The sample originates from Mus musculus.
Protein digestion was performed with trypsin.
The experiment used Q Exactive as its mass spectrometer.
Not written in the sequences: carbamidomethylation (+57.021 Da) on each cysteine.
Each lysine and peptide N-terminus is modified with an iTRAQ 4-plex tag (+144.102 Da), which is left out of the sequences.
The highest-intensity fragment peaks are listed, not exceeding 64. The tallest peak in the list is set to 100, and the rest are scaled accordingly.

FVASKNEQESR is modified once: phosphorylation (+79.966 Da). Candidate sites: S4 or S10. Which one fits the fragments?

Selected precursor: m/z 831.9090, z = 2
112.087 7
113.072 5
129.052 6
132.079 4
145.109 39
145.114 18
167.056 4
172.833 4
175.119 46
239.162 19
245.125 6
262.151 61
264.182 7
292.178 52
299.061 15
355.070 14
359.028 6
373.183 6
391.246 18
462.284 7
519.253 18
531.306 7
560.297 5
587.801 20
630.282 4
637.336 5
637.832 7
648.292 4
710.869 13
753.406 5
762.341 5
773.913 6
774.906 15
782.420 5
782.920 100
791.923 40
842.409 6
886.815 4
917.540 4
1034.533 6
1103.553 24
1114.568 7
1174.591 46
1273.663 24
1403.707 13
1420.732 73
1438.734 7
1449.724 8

The site is S4, and the peptide is written FVAS(ph)KNEQESR. What is seen for y2 at 262.151, y4 at 519.253 and y7 at 1034.533 fits S4 and does not fit S10.

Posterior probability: 99%
Fragment assignments: {"precursor-H3PO4++": 782.920, "y2": 262.151, "b1": 292.178, "y9-H3PO4": 1174.591, "y1": 175.119, "cleaved tag": 145.109, "y8-H3PO4": 1103.553, "y10-H3PO4": 1273.663, "y9-H3PO4++": 587.801, "y4": 519.253, "b2": 391.246, "a1": 264.182, "b4-H3PO4": 531.306, "y10-H3PO4++ 13C": 637.832, "b3": 462.284, "Imm-R-NH3": 112.087, "y7": 1034.533, "y2-NH3": 245.125, "y3-H2O": 373.183, "y10-H3PO4++": 637.336, "y6": 762.341, "y5": 648.292, "b6-H3PO4": 917.540, "y5-H2O": 630.282}